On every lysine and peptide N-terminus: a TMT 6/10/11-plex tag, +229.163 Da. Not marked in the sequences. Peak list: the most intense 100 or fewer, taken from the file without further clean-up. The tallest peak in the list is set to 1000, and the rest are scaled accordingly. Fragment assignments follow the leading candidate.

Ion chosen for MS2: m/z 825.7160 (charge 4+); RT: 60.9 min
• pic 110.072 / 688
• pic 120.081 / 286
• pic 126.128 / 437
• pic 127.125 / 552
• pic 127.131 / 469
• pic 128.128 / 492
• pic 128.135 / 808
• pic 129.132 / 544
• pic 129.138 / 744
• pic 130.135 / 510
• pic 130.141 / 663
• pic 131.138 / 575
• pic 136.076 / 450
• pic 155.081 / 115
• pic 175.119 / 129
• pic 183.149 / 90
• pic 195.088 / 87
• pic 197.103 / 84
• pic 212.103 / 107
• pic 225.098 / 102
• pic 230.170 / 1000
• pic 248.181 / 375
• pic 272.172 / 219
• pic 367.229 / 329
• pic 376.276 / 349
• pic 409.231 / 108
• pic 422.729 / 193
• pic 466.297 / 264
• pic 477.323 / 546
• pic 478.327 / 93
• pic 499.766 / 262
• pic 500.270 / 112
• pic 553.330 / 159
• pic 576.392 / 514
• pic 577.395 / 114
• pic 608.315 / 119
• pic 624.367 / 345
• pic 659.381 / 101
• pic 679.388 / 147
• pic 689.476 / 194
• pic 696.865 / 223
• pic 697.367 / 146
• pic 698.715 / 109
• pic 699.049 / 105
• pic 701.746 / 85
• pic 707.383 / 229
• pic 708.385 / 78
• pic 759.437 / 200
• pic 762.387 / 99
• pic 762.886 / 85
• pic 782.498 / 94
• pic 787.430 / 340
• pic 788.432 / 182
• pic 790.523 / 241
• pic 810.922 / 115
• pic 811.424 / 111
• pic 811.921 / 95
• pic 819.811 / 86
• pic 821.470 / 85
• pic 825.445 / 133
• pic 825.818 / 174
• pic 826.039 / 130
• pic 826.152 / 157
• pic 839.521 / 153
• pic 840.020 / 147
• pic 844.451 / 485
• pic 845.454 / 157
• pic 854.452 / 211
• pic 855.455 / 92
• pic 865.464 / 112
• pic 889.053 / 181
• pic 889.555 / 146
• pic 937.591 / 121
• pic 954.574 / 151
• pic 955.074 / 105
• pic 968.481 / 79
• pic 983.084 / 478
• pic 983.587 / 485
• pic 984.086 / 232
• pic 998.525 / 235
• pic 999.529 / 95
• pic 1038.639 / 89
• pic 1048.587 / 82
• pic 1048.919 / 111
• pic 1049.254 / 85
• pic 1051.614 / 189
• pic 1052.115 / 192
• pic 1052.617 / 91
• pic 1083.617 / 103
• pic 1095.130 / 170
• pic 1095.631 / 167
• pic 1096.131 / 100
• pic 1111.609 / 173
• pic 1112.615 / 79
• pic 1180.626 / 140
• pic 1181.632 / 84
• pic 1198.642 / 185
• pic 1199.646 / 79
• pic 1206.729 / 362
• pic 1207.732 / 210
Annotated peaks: 376.276 (y1+), 477.323 (y2+), 576.392 (y3+), 689.476 (y4+), 790.523 (y5+), 937.591 (y6+), 1038.639 (y7+), 1206.729 (y9+), 782.498 (y10++), 839.521 (y11++), 889.053 (y12++), 954.574 (y13++), 983.084 (y14++), 1051.614 (y15++), 1095.130 (y16++), 367.229 (b1+), 466.297 (b2+), 553.330 (b3+), 624.367 (b4+), 787.430 (b5+), 844.451 (b6+), 422.729 (b6++), 998.525 (b8+), 499.766 (b8++), 1111.609 (b9+), 1198.642 (b10+), 696.865 (b12++), 762.387 (b13++), 698.715 (b16+++), 1180.626 (b10-H2O+), 759.437 (a5+), 1083.617 (a9+), 821.470 (precursor-NH3++++), 155.081 (GP internal), 195.088 (HG internal), 197.103 (SH-CO internal), 212.103 (GPG internal), 225.098 (SH internal), 110.072 (Imm-H), 120.081 (Imm-F), 136.076 (Imm-Y), 230.170 (cleaved tag), 126.128 (reporter), 127.125 (reporter), 127.131 (reporter), 128.128 (reporter), 128.135 (reporter), 129.132 (reporter), 129.138 (reporter), 130.135 (reporter), 130.141 (reporter), 131.138 (reporter), 478.327 (y2+ isotope), 500.270 (b8++ isotope), 577.395 (y3+ isotope), 697.367 (b12++ isotope), 699.049 (b16+++ isotope), 762.886 (b13++ isotope), 788.432 (b5+ isotope), 840.020 (y11++ isotope), 845.454 (b6+ isotope), 889.555 (y12++ isotope), 955.074 (y13++ isotope), 983.587 (y14++ isotope), 984.086 (y14++ 2nd isotope), 999.529 (b8+ isotope), 1052.115 (y15++ isotope), 1052.617 (y15++ 2nd isotope), 1095.631 (y16++ isotope), 1096.131 (y16++ 2nd isotope), 1112.615 (b9+ isotope), 1181.632 (b10-H2O+ isotope), 1199.646 (b10+ isotope), 1207.732 (y9+ isotope)
Putative peptide: HVSAYGPGLSHGMVNKPATFTIVTK
Chance of being right: 99%
Formula: C142[13C]12H246N35[15N]3O39S
Monoisotopic mass: 3298.8469 Da
Precursor mass error: -3.6 ppm
Matched intensity: 85%
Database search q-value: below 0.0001
Neutral mass: 3298.835 Da
Order not shown by the fragments: P7-G8, P17-A18

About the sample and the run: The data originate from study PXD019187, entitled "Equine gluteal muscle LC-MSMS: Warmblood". The sample analysed here came from Equus caballus. Experimental condition: strain: Warmblood; material: gluteus medius muscle; mixed groups: myofibrillar myopathy and control horses in one TMT10 set; extract: RIPA buffer protein extract, tryptic peptides. The protease here was trypsin. Measured on Q Exactive HF.